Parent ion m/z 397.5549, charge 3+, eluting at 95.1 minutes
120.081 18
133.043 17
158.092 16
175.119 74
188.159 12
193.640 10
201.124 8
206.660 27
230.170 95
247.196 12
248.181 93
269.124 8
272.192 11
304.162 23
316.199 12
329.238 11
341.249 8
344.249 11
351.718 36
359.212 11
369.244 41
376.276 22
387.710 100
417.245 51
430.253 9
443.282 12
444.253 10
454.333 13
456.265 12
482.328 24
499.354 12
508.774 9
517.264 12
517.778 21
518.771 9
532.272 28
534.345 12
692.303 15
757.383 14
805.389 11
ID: [+229.1629]-RLC[+57.0215]DLER, confident, 99%
Mods: a TMT 6/10/11-plex tag on the N-terminus and carbamidomethylation on C3 | Chemical formula: C46[13C]4H88N15[15N]O15S | Error: -1.0 ppm | Matched intensity: 54% | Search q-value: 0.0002 | Source protein: Mitotic interactor and substrate of PLK1 (MISP, Q8IVT2) | Residues: 135-141 | Observed mass: 1189.643 Da
Labelled peaks: 133.043: immonium C(cam); 158.092: y1-NH3; 175.119: y1; 193.640: b1++; 230.170: tag ion; 304.162: y2; 387.710: b4++; 417.245: y3; 444.253: b5++; 482.328: b2-NH3; 499.354: b2; 508.774: b6++; 532.272: y4; 692.303: y5; 757.383: b4-NH3; 805.389: y6

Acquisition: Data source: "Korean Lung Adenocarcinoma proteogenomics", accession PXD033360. Sample origin: Homo sapiens. Experimental condition: material: lung tissue; clinical group: never-smoker lung adenocarcinoma without EGFR or ALK alteration; extract: tryptic peptides, high-pH reversed-phase fraction, global proteome; fraction: 9. Protein digestion was performed with trypsin. The instrument in this experiment was Q Exactive; ions were fragmented by HCD.